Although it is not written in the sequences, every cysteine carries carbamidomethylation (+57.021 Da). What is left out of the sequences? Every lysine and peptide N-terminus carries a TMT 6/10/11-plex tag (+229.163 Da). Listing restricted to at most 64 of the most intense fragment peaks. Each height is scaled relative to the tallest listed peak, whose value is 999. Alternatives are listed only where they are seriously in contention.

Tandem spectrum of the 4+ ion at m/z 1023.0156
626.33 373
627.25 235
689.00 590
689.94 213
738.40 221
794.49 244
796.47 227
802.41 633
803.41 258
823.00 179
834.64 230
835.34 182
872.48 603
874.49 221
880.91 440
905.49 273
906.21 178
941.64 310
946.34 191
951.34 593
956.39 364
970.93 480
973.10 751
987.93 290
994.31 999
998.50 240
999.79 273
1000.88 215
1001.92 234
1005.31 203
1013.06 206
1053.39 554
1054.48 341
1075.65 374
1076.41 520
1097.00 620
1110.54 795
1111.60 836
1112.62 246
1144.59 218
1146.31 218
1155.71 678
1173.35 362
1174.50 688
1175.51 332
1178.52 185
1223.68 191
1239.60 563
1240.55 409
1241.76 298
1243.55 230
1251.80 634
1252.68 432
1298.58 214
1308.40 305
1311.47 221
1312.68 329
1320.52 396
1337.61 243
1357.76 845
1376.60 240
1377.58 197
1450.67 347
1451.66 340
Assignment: SALWDSGLDYLHGTGHGVGSFLNVHEGPCGISYK
Probability: 99%
Modified residues: only the fixed ones
Matched intensity: 42%
Protein match: Xaa-Pro aminopeptidase 1 (XPNPEP1, Q9NQW7)
Observed mass: 4088.033 Da
Fragment ions:
626.33  y3
689.00  y10 2+
738.40  y11 2+
794.49  b12 2+
796.47  y5
802.41  b5
803.41  b5 iso1
823.00  b13 2+
946.34  b7
956.39  y6
1013.06  b27 3+
1053.39  y7
1054.48  y7 iso1
1075.65  y18 2+
1110.54  y8
1174.50  b9
1175.51  b9 iso1
1239.60  y9
1240.55  y9 iso1
1251.80  y22 2+
1298.58  b23-H2O 2+
1320.52  y23 2+
1337.61  b10
1376.60  y10
1377.58  y10 iso1
1450.67  b11
1451.66  b11 iso1

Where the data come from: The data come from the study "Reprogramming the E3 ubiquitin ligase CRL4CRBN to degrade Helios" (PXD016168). The sample was obtained from Homo sapiens. Sample conditions: run type: fraction series; strain: Jurkat; material: cells; health: T-cell acute lymphoblastic leukemia cell line; time: 4 hours; tmt channels: vehicle (DMSO) x3, ALV1 1 µM, ALV2 1 µM; fraction: 6. The protease here was trypsin. Setup: Orbitrap Fusion Lumos, CID. Fragments were measured at unit resolution, so match them within 0.5 m/z.